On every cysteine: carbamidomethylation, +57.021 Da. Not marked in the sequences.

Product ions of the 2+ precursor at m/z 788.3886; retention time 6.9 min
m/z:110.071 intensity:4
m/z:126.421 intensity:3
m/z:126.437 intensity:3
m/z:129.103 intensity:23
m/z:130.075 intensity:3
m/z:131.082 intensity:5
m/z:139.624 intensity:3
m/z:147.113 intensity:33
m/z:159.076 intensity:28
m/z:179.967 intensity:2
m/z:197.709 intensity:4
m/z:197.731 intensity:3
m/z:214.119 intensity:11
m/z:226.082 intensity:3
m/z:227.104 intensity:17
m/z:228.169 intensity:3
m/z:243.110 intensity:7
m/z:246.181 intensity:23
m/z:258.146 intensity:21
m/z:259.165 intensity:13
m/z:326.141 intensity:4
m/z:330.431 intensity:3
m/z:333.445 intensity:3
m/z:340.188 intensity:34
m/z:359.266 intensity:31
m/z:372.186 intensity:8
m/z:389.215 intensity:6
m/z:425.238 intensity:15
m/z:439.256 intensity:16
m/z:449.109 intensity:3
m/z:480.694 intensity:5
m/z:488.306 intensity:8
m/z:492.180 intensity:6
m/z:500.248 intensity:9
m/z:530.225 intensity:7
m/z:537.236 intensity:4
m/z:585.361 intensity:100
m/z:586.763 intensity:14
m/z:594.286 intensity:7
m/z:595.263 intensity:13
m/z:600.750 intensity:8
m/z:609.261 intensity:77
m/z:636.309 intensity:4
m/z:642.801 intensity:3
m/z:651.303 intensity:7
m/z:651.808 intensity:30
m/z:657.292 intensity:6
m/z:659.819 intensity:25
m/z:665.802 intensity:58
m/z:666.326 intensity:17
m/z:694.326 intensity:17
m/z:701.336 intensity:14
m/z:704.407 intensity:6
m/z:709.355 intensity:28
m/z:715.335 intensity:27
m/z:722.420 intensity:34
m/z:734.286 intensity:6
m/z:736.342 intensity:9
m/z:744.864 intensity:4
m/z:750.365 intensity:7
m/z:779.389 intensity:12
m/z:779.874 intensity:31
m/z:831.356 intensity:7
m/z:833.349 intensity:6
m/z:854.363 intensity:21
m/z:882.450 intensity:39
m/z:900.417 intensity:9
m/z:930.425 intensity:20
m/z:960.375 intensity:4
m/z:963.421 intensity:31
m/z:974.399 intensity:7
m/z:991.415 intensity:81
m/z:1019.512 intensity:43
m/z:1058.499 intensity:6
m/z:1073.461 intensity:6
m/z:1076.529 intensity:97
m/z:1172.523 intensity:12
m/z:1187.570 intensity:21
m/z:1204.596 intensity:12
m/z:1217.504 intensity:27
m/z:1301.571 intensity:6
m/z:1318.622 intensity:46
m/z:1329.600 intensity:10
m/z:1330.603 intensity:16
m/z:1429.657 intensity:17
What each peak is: 110.07 [Imm-H], 129.10 [y1-H2O+], 131.08 [a2+], 147.11 [y1+], 159.08 [b2+], 214.12 [VN internal], 227.10 [PE internal], 228.17 [y2-H2O+], 243.11 [NQ internal], 246.18 [y2+], 258.15 [b3+], 340.19 [PEL internal], 359.27 [y3+], 372.19 [b4+], 439.26 [PELV internal], 488.31 [y4+], 492.18 [GHCH internal], 500.25 [b5+], 585.36 [y5+], 594.29 [y10-NH3++], 600.75 [b11-NH3++], 609.26 [b11++], 651.30 [y11-NH3++], 657.29 [b12-NH3++], 659.82 [y11++], 665.80 [b12++], 694.33 [b7+], 704.41 [y6-H2O+], 709.36 [y12++], 715.34 [b13++], 722.42 [y6+], 744.86 [y13++], 779.39 [precursor-H2O++], 779.87 [precursor-NH3++], 854.36 [b8+], 882.45 [y7+], 963.42 [a9+], 974.40 [b9-NH3+], 991.42 [b9+], 1019.51 [y8+], 1076.53 [y9+], 1187.57 [y10-NH3+], 1204.60 [y10+], 1217.50 [b11+], 1318.62 [y11+], 1330.60 [b12+], 1429.66 [b13+]
Peptide call: SAVNQGHCHPELVK (very strong)
Elemental formula: C66H106N22O21S
Calculated monoisotopic mass: 1574.7624 Da
Bond coverage: 13 of 13
From protein: Ornithine aminotransferase (SMACR_02234, A0A8S8ZBE3)
Location: 78-91
Taxon: Sordaria macrospora
Observed mass: 1574.763 Da

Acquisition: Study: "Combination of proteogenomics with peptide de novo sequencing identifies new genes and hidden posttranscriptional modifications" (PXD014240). Material from Sordaria macrospora was analysed. Experimental condition: strain: R19027 (wild type); genotype: wild type; genome: PRJNA391581; material: mycelium; time: 7 days; medium: BMM liquid medium; method: trypsin digestion, pH 8. Enzymatic digestion was performed using trypsin.